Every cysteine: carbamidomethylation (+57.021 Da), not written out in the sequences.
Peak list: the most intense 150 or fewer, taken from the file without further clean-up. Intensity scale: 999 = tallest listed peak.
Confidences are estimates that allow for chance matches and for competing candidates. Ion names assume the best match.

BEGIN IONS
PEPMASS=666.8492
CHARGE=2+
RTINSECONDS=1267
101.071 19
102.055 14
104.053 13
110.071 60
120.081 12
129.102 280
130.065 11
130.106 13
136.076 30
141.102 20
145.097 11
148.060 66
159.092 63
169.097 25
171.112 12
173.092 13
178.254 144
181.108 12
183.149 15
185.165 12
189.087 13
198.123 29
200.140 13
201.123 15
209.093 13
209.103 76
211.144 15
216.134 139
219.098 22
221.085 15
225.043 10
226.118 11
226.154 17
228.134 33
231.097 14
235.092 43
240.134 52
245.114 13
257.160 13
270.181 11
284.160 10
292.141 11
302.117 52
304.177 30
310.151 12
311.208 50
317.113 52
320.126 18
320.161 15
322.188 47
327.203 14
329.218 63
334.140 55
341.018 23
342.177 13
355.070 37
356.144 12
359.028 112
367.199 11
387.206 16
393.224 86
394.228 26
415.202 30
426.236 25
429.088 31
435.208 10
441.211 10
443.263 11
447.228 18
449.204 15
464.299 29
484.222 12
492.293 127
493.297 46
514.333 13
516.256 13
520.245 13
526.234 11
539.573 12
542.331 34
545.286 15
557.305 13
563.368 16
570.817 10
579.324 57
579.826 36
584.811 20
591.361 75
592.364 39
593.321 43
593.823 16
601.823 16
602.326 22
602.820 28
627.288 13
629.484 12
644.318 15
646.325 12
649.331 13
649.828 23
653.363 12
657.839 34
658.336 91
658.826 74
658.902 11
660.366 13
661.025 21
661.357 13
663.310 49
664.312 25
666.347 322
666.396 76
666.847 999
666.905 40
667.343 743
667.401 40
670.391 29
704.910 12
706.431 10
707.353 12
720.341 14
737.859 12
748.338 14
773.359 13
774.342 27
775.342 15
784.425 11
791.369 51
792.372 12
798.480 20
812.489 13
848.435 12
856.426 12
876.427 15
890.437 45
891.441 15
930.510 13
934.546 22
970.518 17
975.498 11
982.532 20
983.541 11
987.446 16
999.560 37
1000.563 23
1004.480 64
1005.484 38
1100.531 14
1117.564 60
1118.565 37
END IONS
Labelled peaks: 148.060 y1 +E | 334.140 y2 +W | 663.310 y5 +KSN | 791.369 y6 +Q | 890.437 y7 +V | 1004.480 y8 +N | 1117.564 y9 +L | 216.134 b2 +SK | 329.218 b3 +L | 443.263 b4 +N | 542.331 b5 +V | 670.391 b6 +Q | 798.480 b7 +K | 999.560 b9 +SN | 593.321 b10^2 +W | 773.359 y6-H2O | 774.342 y6-NH3 | 987.446 y8-NH3 | 1100.531 y9-NH3 | 198.123 b2-H2O | 311.208 b3-H2O | 426.236 b4-NH3 | 653.363 b6-NH3 | 982.532 b9-NH3 | 584.811 b10-NH3^2 | 514.333 a5 | 657.839 parent-H2O^2 | 658.336 parent-NH3^2 | 666.847 parent^2 | 327.203 internal LNV | 342.177 internal NVQ | 516.256 internal KSNW | 101.071 immonium Q | 102.055 immonium E | 159.092 immonium W | 593.823 b10^2 isotope | 664.312 y5 isotope | 667.343 parent^2 isotope | 775.342 y6-NH3 isotope | 792.372 y6 isotope | 891.441 y7 isotope | 983.541 b9-NH3 isotope | 1000.563 b9 isotope | 1005.484 y8 isotope | 1118.565 y9 isotope
Possible peptides:
1. SKLNVQKSNWE	99%
PTMs: none
Chemical formula: C58H93N17O19
Calculated monoisotopic mass: 1331.6834 Da
Matched intensity: 50%
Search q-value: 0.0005
Measured neutral mass: 1331.684 Da
Specificity: one end was not made by the enzyme
Residues the ladder does not order: S1-K2, S8-N9

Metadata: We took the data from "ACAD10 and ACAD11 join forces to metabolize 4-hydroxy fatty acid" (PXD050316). In terms of species, the sample is from Homo sapiens. Sample details: material: cell lysate affinity pull-down; extract: anti-HA pull-down. The sample was digested using Glu-C. MS2 spectra: HCD, acquired on Orbitrap Fusion Lumos.